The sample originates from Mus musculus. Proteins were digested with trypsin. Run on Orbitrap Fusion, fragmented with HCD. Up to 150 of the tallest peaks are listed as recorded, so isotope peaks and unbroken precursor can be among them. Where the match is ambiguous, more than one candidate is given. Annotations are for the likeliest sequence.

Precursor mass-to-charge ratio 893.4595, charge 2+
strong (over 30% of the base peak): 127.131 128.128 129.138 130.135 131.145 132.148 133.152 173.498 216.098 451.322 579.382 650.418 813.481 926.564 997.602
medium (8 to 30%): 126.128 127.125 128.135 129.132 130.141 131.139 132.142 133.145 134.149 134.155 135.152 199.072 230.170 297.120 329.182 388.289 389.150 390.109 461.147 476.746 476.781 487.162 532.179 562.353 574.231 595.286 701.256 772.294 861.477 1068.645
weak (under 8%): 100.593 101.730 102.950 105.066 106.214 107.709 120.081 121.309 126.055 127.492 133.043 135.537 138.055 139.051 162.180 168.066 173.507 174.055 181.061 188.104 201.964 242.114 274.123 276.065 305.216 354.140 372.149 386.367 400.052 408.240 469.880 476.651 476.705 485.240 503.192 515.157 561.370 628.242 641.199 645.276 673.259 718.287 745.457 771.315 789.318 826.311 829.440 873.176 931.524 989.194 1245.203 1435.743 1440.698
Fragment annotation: reporter 126.13, reporter 127.13, reporter 127.13, reporter 128.13, reporter 128.14, reporter 129.13, reporter 129.14, reporter 130.14, reporter 130.14, reporter 131.14, reporter 131.15, reporter 132.14, reporter 132.15, C(cam) immonium 133.04, reporter 133.15, reporter 133.15, reporter 134.15, reporter 134.16, reporter 135.15, a2 188.10, b2-17 199.07, b2 216.10, internal IC[Carbamidomethyl] 274.12, internal C[Carbamidomethyl]D 276.07, whole tag 305.22, b3 329.18, internal DNAA 372.15, internal IC[Carbamidomethyl]D 389.15, internal C[Carbamidomethyl]DN 390.11, y1 451.32, internal C[Carbamidomethyl]DNA 461.15, internal IC[Carbamidomethyl]DN 503.19, y2-18 561.37, y2-17 562.35, y2 579.38, y3 650.42, b6-17 701.26, b6 718.29, b7-18 771.32, b7-17 772.29, b7 789.32, y4 813.48, y5 926.56, y6 997.60, y7 1068.65
Top hit: SQIC[Carbamidomethyl]DNAALYAQK[TMTpro], 99%
Molecular formula: C70[13C]7H125N19[15N]2O25S | Theoretical neutral mass: 1784.9052 Da | Mass error: -0.4 ppm | Share of listed intensity explained: 72% | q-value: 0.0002 | Source protein: Exportin-2 (Cse1l, Q9ERK4) | Position in protein: 269-281 | Species: Mus musculus | Stretches of unproven order: S1-Q2, C4-N6